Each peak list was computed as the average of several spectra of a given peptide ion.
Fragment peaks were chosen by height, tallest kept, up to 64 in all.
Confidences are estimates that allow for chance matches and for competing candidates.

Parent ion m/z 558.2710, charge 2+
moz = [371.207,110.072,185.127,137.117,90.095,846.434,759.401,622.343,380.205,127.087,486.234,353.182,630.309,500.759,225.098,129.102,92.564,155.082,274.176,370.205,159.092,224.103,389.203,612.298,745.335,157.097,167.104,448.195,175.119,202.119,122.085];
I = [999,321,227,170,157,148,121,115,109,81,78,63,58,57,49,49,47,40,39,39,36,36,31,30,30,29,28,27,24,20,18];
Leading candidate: DGPSHK(+8)DWR(+10)
Assignment confidence: very high, 99%
Molecular formula: C35[13C]12H68N10[15N]6O15
From protein: Glyceraldehyde-3-phosphate dehydrogenase A (gapA, P0A9B2)
Position in protein: 187-195
Organism: Escherichia coli
Peaks accounted for: 371.207 is y2, 110.072 is Imm-H, 185.127 is y1, 846.434 is y6, 759.401 is y5, 622.343 is y4, 380.205 is y5++, 127.087 is int GP-CO, 486.234 is y3, 630.309 is b6, 500.759 is y8++, 225.098 is int SH, 155.082 is int GP, 274.176 is int HK(+8), 159.092 is Imm-W, 389.203 is int HK(+8)D, 612.298 is b6-H2O, 745.335 is b7

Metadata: Sample organism: Escherichia coli. Peptides were fragmented with HCD.